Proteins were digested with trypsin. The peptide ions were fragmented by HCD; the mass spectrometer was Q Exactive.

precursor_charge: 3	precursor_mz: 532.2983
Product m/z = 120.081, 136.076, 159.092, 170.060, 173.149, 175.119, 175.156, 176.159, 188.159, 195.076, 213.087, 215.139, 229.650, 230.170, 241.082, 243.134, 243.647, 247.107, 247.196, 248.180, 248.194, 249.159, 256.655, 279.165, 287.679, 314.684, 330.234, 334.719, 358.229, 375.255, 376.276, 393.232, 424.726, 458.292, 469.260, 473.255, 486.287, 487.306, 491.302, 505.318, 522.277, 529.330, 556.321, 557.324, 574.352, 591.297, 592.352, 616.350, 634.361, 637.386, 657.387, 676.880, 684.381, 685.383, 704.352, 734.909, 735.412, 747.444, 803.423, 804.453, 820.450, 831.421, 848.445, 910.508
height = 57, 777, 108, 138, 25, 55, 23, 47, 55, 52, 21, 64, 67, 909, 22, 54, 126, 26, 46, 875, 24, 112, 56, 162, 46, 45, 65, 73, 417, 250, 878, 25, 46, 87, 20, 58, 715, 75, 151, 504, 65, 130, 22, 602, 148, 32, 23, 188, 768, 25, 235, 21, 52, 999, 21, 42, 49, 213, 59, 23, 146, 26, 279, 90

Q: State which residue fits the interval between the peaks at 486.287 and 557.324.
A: Taking the difference yields 71.037, in agreement with alanine (A), residue mass 71.037.

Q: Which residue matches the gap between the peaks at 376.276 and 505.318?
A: The gap equals 129.042 and corresponds to glutamate (E), which has a residue mass of 129.043.

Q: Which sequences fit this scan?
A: (+229.16)-QQAQYLEEK(+229.16)
Confidence: secure

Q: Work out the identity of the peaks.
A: 136.08 -> Y immonium, 215.14 -> internal LE-28, 230.17 -> intact tag, 243.13 -> internal LE, 330.23 -> a1, 358.23 -> b1, 376.28 -> y1, 458.29 -> a2, 469.26 -> b2-17, 486.29 -> b2, 487.31 -> y2-18, 505.32 -> y2, 529.33 -> a3, 557.32 -> b3, 616.35 -> y3-18, 634.36 -> y3, 657.39 -> a4, 685.38 -> b4, 747.44 -> y4, 820.45 -> a5, 831.42 -> b5-17, 848.45 -> b5, 910.51 -> y5

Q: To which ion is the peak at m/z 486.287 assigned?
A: The peak at m/z 486.287 belongs to b2, i.e. the first 2 residues (QQ), charge 1+.